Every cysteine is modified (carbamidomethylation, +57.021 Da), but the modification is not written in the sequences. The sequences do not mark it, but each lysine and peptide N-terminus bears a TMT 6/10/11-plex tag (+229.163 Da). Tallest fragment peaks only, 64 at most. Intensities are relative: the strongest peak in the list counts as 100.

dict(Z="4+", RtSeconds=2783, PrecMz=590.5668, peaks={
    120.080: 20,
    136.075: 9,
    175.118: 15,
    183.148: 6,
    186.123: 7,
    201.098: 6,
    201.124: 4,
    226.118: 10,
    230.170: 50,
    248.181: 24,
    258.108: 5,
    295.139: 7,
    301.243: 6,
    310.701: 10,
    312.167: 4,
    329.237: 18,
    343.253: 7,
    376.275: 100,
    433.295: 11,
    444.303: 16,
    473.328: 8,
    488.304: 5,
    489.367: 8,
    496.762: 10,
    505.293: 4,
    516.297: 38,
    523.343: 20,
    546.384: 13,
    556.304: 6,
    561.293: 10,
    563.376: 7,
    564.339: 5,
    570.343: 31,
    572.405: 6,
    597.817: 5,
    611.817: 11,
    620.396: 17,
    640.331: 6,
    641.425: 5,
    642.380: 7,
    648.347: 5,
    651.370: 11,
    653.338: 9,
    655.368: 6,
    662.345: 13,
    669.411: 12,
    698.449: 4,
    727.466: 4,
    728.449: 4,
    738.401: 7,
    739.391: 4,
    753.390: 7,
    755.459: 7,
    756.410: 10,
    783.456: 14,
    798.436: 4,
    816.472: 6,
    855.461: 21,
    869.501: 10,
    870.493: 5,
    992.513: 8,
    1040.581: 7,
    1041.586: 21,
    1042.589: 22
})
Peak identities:
376.28,y1 +K
433.30,y2 +G
564.34,y3 +M
651.37,y4 +S
798.44,y5 +F
855.46,y6 +G
992.51,y7 +H
496.76,y7^2
329.24,b1 +V
570.34,b4 +PSG
669.41,b5 +V
783.46,b6 +N
301.24,a1
755.46,a6
258.11,int EGA
120.08,F immonium
230.17,tag ion
Candidates:
1) VPSGVNVEGAEVHGFSMGK (99%)
Mods: only the fixed ones
Chemical formula: C98[13C]8H169N25[15N]2O31S
Precursor error: -1.1 ppm
Share of listed intensity explained: 43%
Cleavages seen: 11 of 18
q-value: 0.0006
Protein: Prolyl 3-hydroxylase 2 (P3H2, Q8IVL5)
Location: 411-429
Taxon: Homo sapiens
Observed mass: 2358.238 Da
Order not shown by the fragments: P2-G4, V7-V12

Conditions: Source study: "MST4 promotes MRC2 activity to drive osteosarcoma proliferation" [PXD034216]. The sample is from Homo sapiens. Sample conditions: strain: SaOS-2; material: osteosarcoma cells; tmt mix: MST4 overexpression and empty vector control, three replicates each. Proteins were cut into peptides with trypsin. The peptide ions were fragmented by HCD; the mass spectrometer was Orbitrap Fusion.